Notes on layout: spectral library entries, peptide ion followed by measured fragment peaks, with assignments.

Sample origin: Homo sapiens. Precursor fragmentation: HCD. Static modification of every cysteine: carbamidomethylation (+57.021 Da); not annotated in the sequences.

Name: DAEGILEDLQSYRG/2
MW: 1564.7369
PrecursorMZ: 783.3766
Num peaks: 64
102.06 19 Imm-E
110.07 19
120.08 29
129.10 7
133.09 25
136.08 15 Imm-Y
141.07 6
143.12 18
159.08 82 a2+
166.86 6
175.12 18
187.07 91 b2+
198.09 5
201.09 8 int(AE)
201.12 7 int(DL-CO)
212.10 5
215.11 18 y2-NH3+
215.14 7 int(LE-CO)
222.12 5
227.14 5
229.12 5 int(DL)
232.14 12 y2+
242.15 5 int(LQ)
243.13 5 int(LE)
254.15 7
255.13 10
258.11 12 int(AEG)
268.09 9
272.16 5
286.10 14
286.14 6
288.20 12
298.10 9 b3-H2O+
300.16 8 int(EGI)
316.11 24 b3+
355.13 10 b4-H2O+
357.18 6 int(DLQ)
358.16 21 int(LED)
373.14 56 b4+
384.18 10
395.20 16 y3+
429.09 17
441.20 6
458.23 10 a5+
464.23 9 y4-H2O+
468.21 7 b5-H2O+
482.24 28 y4+
486.22 15 b5+
542.94 5
580.13 5
593.27 8 y5-NH3+
610.30 18 y5+
723.38 93 y6+
838.41 47 y7+
949.44 7 y8-H2O+
967.45 68 y8+
980.59 5
1076.17 5
1080.53 100 y9+
1107.98 5
1193.61 10 y10+
1250.64 17 y11+
1259.50 6
1294.95 5
Certainty: 99%

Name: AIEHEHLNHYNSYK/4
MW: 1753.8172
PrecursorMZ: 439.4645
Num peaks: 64
110.07 10 Imm-H
129.10 13 y1-H2O+
130.09 7 y1-NH3+
136.08 23 Imm-Y
147.11 9 y1+
157.13 100 a2+
185.13 18 b2+
215.14 4 int(IE-CO)
221.10 2
235.15 3
243.14 2 int(IE)
249.10 8 int(EH-H2O)
253.14 1
267.11 10 int(EH)
305.99 5
310.18 1 y2+
337.02 2
337.66 4 y5++
361.51 6
397.21 5 y3+
397.89 7
400.35 1
400.40 2
406.19 5 y6++
421.71 2 y13++++
421.96 6
426.20 4
429.54 1
435.20 2 parent-NH3++++
435.46 2 parent-NH3++++ isotope
463.21 4 y7++
465.26 7
475.89 2
481.23 14 y11+++
481.56 17 y11+++ isotope
511.25 7 y4+
512.24 6
512.56 10
518.24 68
519.76 5 y8++
524.18 1
524.24 43 y12+++
524.58 49 y12+++ isotope
527.27 4
541.27 5 b9++
541.77 5 b9++ isotope
546.79 8
547.29 1
556.26 5
561.94 16 y13+++
562.27 20 b5-H2O+
588.28 4 y9++
613.77 1
622.27 2
643.80 1 y10-H2O++
646.30 2
652.81 5 y10++
674.32 6 y5+
714.33 2 b12-H2O++
721.34 4 y11++
721.83 5 y11++ isotope
723.33 1 b12++
760.34 1
925.44 1
Certainty: 99%

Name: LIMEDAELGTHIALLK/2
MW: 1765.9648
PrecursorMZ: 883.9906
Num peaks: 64
129.10 4 y1-H2O+
130.09 6 y1-NH3+
147.11 18 y1+
199.18 36 a2+
221.06 6
221.18 3
227.18 40 b2+
260.20 22 y2+
261.09 10 int(ME)
313.19 3
358.22 10 b3+
373.28 12 y3+
376.12 12 int(MED)
444.32 33 y4+
447.15 3 int(MEDA)
487.26 10 b4+
489.20 3 int(IMED)
542.28 7
557.40 10 y5+
560.24 3
576.20 3
602.29 13 b5+
640.86 4 y12++
673.32 13 b6+
689.28 12
694.46 15 y6+
697.85 7 b13++
705.38 13 y13++
706.41 8
754.40 8 b14++
762.40 9 y14-NH3++
770.91 80 y14++
771.41 100 y14++ isotope
795.51 13 y7+
802.36 29 b7+
827.45 4 y15++
827.96 14
852.53 84 y8+
855.96 4
862.49 3
870.43 4
874.99 23 parent-H2O++
875.49 35 parent-H2O++ isotope
885.95 29
915.45 18 b8+
965.62 44 y9+
973.48 3
1094.18 9
1094.67 27 y10+
1096.66 8
1165.69 23 y11+
1210.58 8 b11+
1280.71 22 y12+
1281.74 24
1323.69 12
1324.67 10
1394.70 14 b13+
1409.78 19 y13+
1410.77 21
1507.77 12
1508.80 22
1540.80 24 y14+
1620.87 11 b15+
1621.87 17 b15+ isotope
Certainty: 99%

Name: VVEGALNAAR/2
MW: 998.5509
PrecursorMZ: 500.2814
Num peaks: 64
101.07 4
102.06 4 Imm-E
104.05 2
120.08 4
129.10 7
130.09 3
131.12 5
133.09 19
136.08 12
147.11 5
158.09 4 y1-NH3+
159.11 3
171.15 84 a2+
173.13 3
175.12 22 y1+
177.11 6
187.14 2
199.14 32 b2+
199.18 11
200.13 4
201.12 21 int(VE-CO)
225.12 3
227.18 2
229.12 7 int(VE)
242.15 6 int(GAL)
246.16 5 y2+
251.10 24
255.15 3
258.11 3 int(EGA)
272.17 2
279.10 3
283.18 17
317.19 6 y3+
325.19 2
357.18 6 int(VEGA)
359.21 3
367.20 3 b4-H2O+
414.21 3 y4-NH3+
431.24 15 y4+
470.27 3
487.30 6
490.24 7
524.25 3
544.32 15 y5+
558.33 2
581.29 5
600.39 3
601.38 4
605.27 5
615.36 7 y6+
629.37 3
668.32 8
672.38 47 y7+
715.41 28
716.41 63
720.30 13
756.39 3
757.43 9
773.41 4
781.41 6
783.41 9 y8-H2O+
784.41 5
801.42 100 y8+
900.49 9 y9+
Certainty: 99%

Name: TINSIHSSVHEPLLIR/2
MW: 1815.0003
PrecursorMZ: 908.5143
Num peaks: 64
110.07 5 Imm-H
175.11 4
175.12 23 y1+
185.09 4
187.15 11 a2+
202.08 4 int(NS)
203.10 10
215.14 7 b2+
288.20 7 y2+
329.18 7 b3+
398.20 19 b4-H2O+
401.29 5 y3+
416.22 16 b4+
447.23 4
501.30 6 a5+
511.29 21 b5-H2O+
529.30 5 b5+
611.43 56 y5+
621.29 7
634.81 6
635.36 5 y11-H2O++
638.37 3 a6+
643.31 100 b12-NH3++
644.36 26 y11++
644.88 24
648.35 5 b6-H2O+
649.32 3
666.36 28 b6+
700.91 7 y12++
713.34 4
735.36 8
740.47 16 y6+
744.34 3
744.43 6 y13++
744.92 7 y13++ isotope
753.39 17 b7+
768.36 12
801.45 27 y14++
822.42 5 b8-H2O+
839.39 16
840.41 13
863.96 5
877.53 34 y7+
886.51 10
890.51 6
891.00 7
899.51 45 parent-H2O++
900.01 69 parent-NH3++
910.50 20
921.48 10 b9-H2O+
938.46 10
939.49 15 b9+
976.60 11 y8+
1063.64 21 y9+
1076.57 9 b10+
1077.55 8
1101.52 5
1150.67 41 y10+
1188.55 5
1205.60 32 b11+
1285.62 8 b12-NH3+
1287.73 51 y11+
1487.77 5
1641.90 8 b15+
Certainty: 99%